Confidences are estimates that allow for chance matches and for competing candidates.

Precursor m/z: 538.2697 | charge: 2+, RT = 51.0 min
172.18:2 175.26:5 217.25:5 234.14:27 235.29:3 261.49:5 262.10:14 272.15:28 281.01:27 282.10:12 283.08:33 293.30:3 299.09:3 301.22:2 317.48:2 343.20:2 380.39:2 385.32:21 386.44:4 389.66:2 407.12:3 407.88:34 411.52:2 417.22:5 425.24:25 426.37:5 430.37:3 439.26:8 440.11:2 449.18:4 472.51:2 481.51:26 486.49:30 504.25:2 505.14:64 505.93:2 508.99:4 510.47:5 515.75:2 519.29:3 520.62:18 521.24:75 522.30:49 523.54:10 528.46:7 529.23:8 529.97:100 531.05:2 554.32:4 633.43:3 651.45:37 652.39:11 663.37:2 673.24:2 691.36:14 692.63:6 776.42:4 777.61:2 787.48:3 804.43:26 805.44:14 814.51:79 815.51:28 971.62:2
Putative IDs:
* NFYEHLPR (prob. 99%)
Formula: C50H70N14O13
Calculated monoisotopic mass: 1074.5247 Da
Backbone bonds with an ion: 7 of 7
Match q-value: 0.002
Organism: Thermaerobacillus caldiproteolyticus
Termini: one end was not made by the enzyme
Stretches of unproven order: none
Ions assigned:
172.18 2 none
175.26 5 y1
217.25 5 none
234.14 27 a2
235.29 3 none
261.49 5 none
262.10 14 b2
272.15 28 y2
281.01 27 none
282.10 12 none
283.08 33 none
293.30 3 none
299.09 3 none
301.22 2 none
317.48 2 none
343.20 2 none
380.39 2 none
385.32 21 y3
386.44 4 y3 isotope
389.66 2 none
407.12 3 none
407.88 34 y6^2
411.52 2 none
417.22 5 none
425.24 25 b3
426.37 5 b3 isotope
430.37 3 none
439.26 8 none
440.11 2 none
449.18 4 none
472.51 2 none
481.51 26 y7^2
486.49 30 none
504.25 2 none
505.14 64 none
505.93 2 none
508.99 4 none
510.47 5 none
515.75 2 none
519.29 3 none
520.62 18 none
521.24 75 none
522.30 49 none
523.54 10 none
528.46 7 none
529.23 8 none
529.97 100 none
531.05 2 none
554.32 4 b4
633.43 3 y5-18
651.45 37 y5
652.39 11 y5 isotope
663.37 2 a5
673.24 2 b5-18
691.36 14 b5
692.63 6 none
776.42 4 a6
777.61 2 none
787.48 3 b6-17
804.43 26 b6
805.44 14 b6 isotope
814.51 79 y6
815.51 28 y6 isotope
971.62 2 none

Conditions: organism=Thermaerobacillus caldiproteolyticus. Sample conditions: strain: 1A02591; material: culture supernatant (secretome); medium: casein medium (0.3% casein, 0.2% yeast extract, artificial seawater, pH 7.5); time: 12 h growth at 55°C; extract: TCA/acetone precipitated proteins, trypsin digest; genome: JAEILW000000000. Digestion was done with trypsin. Spectra were recorded on LTQ Orbitrap Elite using CID fragmentation. Low-resolution MS/MS; allow 0.5 m/z on fragment masses.